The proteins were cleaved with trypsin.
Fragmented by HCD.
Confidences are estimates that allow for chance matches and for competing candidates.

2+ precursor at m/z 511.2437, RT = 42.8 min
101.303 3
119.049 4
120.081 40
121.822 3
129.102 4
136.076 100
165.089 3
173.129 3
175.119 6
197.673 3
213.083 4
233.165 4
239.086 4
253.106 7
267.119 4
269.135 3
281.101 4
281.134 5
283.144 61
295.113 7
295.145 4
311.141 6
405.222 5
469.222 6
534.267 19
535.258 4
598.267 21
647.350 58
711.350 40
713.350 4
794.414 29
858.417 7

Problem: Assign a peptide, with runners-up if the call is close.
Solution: YFIEM[Oxidation]FR (confidence 0.99)

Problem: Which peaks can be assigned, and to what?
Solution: 175.119 = y1 | 469.222 = y3 | 598.267 = y4 | 711.350 = y5 | 858.417 = y6 | 311.141 = b2 | 405.222 = y3-CH4SO | 534.267 = y4-CH4SO | 647.350 = y5-CH4SO | 794.414 = y6-CH4SO | 535.258 = b4-H2O | 283.144 = a2 | 267.119 = int M[Oxidation]F-CO | 295.113 = int M[Oxidation]F | 120.081 = imm(F) | 136.076 = imm(Y)

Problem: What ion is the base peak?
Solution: m/z 136.076, ion imm(Y), the immonium ion of tyrosine.

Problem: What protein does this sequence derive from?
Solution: Sodium:alanine symporter (CD630_16960, Q186Q3), residues 49 to 55.